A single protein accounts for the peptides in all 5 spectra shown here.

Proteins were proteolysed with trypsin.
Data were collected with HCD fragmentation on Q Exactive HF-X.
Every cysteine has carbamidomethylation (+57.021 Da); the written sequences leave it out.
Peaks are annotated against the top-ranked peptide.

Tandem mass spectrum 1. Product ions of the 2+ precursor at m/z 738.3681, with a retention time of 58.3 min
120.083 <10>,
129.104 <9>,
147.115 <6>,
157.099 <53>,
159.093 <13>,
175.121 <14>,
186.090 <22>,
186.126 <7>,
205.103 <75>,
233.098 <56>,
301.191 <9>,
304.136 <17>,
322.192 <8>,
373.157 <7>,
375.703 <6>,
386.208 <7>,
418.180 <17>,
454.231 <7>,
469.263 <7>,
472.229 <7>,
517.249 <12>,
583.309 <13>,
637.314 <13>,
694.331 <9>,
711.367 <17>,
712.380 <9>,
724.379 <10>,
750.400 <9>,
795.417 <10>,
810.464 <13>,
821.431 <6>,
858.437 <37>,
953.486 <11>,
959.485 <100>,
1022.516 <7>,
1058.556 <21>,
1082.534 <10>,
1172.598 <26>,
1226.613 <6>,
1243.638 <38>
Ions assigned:
175.121,y1 +R
322.192,y2 +F
469.263,y3 +F
583.309,y4 +N
711.367,y5 +Q
858.437,y6 +F
959.485,y7 +T
1058.556,y8 +V
1172.598,y9 +N
1243.638,y10 +A
233.098,b2 +TM
304.136,b3 +A
418.180,b4 +N
517.249,b5 +V
1226.613,y10-NH3
205.103,a2
186.090,AN internal
386.208,ANVT internal
120.083,imm F
Best candidate: TMANVTFQNFFR
Certainty: secure, 99%

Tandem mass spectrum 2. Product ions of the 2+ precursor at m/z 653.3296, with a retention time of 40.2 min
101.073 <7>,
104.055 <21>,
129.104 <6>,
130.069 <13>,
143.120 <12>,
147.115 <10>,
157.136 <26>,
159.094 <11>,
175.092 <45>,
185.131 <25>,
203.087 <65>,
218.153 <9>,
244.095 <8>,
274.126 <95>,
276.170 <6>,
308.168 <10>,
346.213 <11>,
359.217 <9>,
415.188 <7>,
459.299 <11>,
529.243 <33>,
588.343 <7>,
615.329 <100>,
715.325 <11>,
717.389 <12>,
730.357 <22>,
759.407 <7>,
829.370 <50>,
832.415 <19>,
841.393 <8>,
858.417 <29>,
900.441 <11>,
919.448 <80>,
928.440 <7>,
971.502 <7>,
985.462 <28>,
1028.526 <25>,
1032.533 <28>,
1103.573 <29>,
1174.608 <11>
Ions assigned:
147.115,y1 +K
218.153,y2 +A
346.213,y3 +Q
459.299,y4 +L
588.343,y5 +E
717.389,y6 +E
832.415,y7 +D
919.448,y8 +S
1032.533,y9 +L
1103.573,y10 +A
1174.608,y11 +A
203.087,b2 +MA
274.126,b3 +A
129.104,y1-H2O
175.092,a2
157.136,AL-CO internal
185.131,AL internal
101.073,imm Q
104.055,imm M
Best candidate: MAALSDEELQAK
Certainty: secure, 99%

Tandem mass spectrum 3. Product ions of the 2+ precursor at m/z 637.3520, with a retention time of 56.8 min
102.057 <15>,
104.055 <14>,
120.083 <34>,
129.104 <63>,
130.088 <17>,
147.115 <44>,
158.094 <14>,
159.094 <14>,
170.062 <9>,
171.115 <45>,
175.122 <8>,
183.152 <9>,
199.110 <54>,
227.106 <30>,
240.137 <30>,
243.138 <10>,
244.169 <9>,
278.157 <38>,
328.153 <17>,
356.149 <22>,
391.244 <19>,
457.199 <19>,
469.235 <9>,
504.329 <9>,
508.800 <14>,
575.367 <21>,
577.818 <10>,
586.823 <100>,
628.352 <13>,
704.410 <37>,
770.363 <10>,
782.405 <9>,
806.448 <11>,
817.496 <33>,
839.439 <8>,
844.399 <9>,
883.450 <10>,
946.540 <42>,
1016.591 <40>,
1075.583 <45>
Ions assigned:
147.115,y1 +K
278.157,y2 +M
391.244,y3 +L
504.329,y4 +L
575.367,y5 +A
704.410,y6 +E
817.496,y7 +I
946.540,y8 +E
1075.583,y9 +E
586.823,y10²⁺ +P
199.110,b2 +TP
328.153,b3 +E
457.199,b4 +E
770.363,b7 +IEA
883.450,b8 +L
129.104,y1-H2O
130.088,y1-NH3
577.818,y10-H2O²⁺
171.115,a2
227.106,PE internal
243.138,EI internal
356.149,PEE internal
469.235,PEEI internal
102.057,imm E
104.055,imm M
Best candidate: TPEEIEALLMK
Certainty: probable, 90%

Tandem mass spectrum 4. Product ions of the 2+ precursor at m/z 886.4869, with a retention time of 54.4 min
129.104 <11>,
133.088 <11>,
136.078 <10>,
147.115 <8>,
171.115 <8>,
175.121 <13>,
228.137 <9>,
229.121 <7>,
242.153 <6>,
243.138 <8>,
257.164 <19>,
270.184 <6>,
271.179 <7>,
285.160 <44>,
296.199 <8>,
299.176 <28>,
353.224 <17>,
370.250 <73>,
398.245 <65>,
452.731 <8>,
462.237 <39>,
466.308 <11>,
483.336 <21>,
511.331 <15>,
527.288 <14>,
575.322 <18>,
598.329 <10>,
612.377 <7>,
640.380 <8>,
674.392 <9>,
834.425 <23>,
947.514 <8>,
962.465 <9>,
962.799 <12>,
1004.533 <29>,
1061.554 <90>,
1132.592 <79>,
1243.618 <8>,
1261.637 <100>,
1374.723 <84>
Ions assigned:
175.121,y1 +R
462.237,y4 +GTE
575.322,y5 +I
674.392,y6 +V
834.425,y7 +C
947.514,y8 +L
1004.533,y9 +G
1061.554,y10 +G
1132.592,y11 +A
1261.637,y12 +E
1374.723,y13 +I
171.115,b2 +LG
242.153,b3 +A
299.176,b4 +G
398.245,b5 +V
511.331,b6 +I
640.380,b7 +E
1243.618,y12-H2O
271.179,a4
370.250,a5
483.336,a6
612.377,a7
228.137,AGV internal
243.138,IE internal
270.184,GVI internal
285.160,GAGV internal
Best candidate: LGAGVIEAGGLCVIGTER
Certainty: secure, 99%

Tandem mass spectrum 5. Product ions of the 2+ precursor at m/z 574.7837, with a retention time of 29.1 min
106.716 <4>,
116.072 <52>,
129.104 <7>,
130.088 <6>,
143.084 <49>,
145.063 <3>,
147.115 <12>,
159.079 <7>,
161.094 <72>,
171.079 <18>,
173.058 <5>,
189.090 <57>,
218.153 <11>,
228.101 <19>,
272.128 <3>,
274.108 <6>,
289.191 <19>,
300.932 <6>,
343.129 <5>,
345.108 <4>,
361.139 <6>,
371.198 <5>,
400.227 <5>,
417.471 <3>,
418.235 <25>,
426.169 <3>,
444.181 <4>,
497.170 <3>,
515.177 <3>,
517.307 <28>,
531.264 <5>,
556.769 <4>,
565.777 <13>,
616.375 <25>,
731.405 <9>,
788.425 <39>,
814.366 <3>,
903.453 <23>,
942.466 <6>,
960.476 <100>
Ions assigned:
147.115,y1 +K
218.153,y2 +A
289.191,y3 +A
418.235,y4 +E
517.307,y5 +V
616.375,y6 +V
731.405,y7 +D
788.425,y8 +G
903.453,y9 +D
960.476,y10 +G
531.264,y11²⁺ +T
189.090,b2 +ST
361.139,b4 +GD
129.104,y1-H2O
130.088,y1-NH3
400.227,y4-H2O
942.466,y10-H2O
171.079,b2-H2O
228.101,b3-H2O
343.129,b4-H2O
515.177,b6-H2O
161.094,a2
565.777,precursor-H2O²⁺
143.084,AA internal
145.063,GD-CO internal
159.079,TG internal
173.058,GD internal
272.128,GDV internal
274.108,TGD internal
345.108,GDGD internal
371.198,GDVV internal
Best candidate: STGDGDVVEAAK
Certainty: secure, 99%

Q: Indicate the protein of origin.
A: Protein translocase subunit SecA (secA, A0AAW9JZ44, Carnobacterium maltaromaticum).

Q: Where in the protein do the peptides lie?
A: MAALSDEELQAK (33-44), TMANVTFQNFFR (351-362), LGAGVIEAGGLCVIGTER (495-512), TPEEIEALLMK (680-690), STGDGDVVEAAK (796-807).

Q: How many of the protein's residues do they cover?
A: Of the 839 residues in the protein, the peptides cover 65, or 8%.